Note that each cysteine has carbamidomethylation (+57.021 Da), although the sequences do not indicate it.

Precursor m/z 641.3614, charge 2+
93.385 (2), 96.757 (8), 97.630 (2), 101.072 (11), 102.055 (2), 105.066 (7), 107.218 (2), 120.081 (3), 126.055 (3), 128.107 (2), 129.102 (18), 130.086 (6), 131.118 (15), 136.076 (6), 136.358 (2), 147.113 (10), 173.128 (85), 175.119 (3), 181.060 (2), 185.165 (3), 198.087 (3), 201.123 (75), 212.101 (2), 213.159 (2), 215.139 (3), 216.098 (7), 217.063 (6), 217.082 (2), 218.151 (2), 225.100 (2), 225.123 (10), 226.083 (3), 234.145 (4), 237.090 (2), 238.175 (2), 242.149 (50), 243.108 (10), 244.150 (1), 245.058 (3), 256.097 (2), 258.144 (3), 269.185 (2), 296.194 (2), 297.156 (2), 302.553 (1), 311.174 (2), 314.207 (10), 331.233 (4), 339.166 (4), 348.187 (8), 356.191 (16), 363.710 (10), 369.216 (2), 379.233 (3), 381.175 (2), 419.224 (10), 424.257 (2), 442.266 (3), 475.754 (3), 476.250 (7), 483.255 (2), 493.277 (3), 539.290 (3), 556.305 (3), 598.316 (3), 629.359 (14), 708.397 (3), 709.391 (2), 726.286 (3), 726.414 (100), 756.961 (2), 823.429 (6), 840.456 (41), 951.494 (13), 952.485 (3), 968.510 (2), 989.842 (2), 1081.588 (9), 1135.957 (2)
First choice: TVLQNPPLANSK
Confidence in the match: 99%
PTMs: none | Chemical formula: C56H96N16O18 | Theoretical neutral mass: 1280.7089 Da | Intensity explained: 79% | Bonds covered: 9 of 11 | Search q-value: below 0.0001 | Residues whose order the peaks leave open: T1-V2, P7-L8
Peak labels:
y(1)	147.113
y(2)	234.145
y(3)	348.187
y(4)	419.224
y(6)	629.359
y(7)	726.414
y(7)++	363.710
y(8)	840.456
y(9)	968.510
y(10)	1081.588
b(2)	201.123
b(3)	314.207
b(4)	442.266
b(5)	556.305
y(1)-H2O	129.102
y(1)-NH3	130.086
y(7)-H2O	708.397
y(7)-NH3	709.391
y(8)-NH3	823.429
y(9)-NH3	951.494
y(9)-H2O++	475.754
y(9)-NH3++	476.250
b(3)-H2O	296.194
b(4)-H2O	424.257
a(2)	173.128
int(VL-CO)	185.165
int(NP)	212.101
int(VL)	213.159
int(LQ)	242.149
int(QN)	243.108
int(LQN)	356.191
int(PPLA)	379.233
int(PLANS)	483.255
int(PPLAN)	493.277
imm(Q)	101.072

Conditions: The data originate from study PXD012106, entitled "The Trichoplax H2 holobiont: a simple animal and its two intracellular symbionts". Derived from Trichoplax sp. H2. The sample: material: whole animals. Protein digestion was performed with trypsin. Peptides were fragmented with HCD and the spectra were recorded on Q Exactive.